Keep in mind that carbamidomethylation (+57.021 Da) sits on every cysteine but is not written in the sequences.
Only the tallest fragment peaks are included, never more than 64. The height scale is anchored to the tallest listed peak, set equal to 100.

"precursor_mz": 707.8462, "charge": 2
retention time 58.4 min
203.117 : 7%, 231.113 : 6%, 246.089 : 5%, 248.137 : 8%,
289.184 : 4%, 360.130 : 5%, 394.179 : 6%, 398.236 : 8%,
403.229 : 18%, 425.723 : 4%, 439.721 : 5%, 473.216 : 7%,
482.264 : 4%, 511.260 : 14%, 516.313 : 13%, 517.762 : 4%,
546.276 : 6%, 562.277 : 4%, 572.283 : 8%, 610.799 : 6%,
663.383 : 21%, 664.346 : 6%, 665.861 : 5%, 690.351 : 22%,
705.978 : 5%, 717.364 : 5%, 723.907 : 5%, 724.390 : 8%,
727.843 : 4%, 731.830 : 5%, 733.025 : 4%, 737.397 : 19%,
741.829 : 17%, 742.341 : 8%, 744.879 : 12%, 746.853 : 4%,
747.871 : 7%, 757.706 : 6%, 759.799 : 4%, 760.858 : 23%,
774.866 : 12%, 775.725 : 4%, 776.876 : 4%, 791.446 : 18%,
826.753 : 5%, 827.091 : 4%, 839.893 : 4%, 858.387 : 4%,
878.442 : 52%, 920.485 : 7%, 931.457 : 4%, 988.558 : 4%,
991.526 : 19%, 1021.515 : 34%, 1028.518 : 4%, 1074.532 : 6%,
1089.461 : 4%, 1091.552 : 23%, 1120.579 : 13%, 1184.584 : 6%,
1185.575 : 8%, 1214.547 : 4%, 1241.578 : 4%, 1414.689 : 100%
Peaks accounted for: none
ID: unknown
Observed mass: 1413.678 Da

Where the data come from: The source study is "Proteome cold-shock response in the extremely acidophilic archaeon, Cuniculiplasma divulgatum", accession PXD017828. Sample origin: Cuniculiplasma divulgatum. Experimental condition: strain: S5 (JCM 30642T); material: cells; medium: modified DSMZ medium 88. Digestion protease: trypsin.